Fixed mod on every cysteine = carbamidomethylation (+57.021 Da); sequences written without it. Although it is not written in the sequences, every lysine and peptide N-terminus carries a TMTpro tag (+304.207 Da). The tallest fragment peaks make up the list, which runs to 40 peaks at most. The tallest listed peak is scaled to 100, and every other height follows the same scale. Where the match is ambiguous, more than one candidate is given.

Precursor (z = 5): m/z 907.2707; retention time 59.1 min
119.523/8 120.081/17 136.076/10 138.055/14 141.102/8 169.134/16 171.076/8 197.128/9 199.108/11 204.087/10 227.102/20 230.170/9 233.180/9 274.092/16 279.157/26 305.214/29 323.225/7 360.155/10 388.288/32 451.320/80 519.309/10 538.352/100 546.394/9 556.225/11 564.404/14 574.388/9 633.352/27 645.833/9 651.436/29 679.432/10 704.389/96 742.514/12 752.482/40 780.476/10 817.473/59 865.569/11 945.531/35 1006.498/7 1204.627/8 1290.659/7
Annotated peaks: 136.076 imm Y, 305.214 intact tag, 451.320 y1, 519.309 b2, 538.352 y2, 633.352 b3, 651.436 y3, 704.389 b4, 752.482 y4, 817.473 b5, 865.569 y5, 945.531 b6, 1290.659 b10
Candidates:
1) VDNALQSGNSQESVTEQDSKDSTYSLSSTLTLSK | 90%
Calculated monoisotopic mass: 4531.3235 Da
Precursor mass error: -1.4 ppm
Intensity explained: 62%
Cleavages seen: 11 of 33
Order not fixed by the main ion series: V1-D2, S7-S10, Q11-T29

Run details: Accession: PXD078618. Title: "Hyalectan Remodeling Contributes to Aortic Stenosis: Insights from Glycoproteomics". Sample species: Homo sapiens. Experimental condition: material: aortic valve leaflet; extract: guanidine HCl extract, glycopeptide enriched (HILIC-Z); multiplexed groups: control valve, noncalcified and calcified regions of diseased valve, pooled reference. The protease here was trypsin. MS/MS on Orbitrap Ascend, fragmentation by HCD.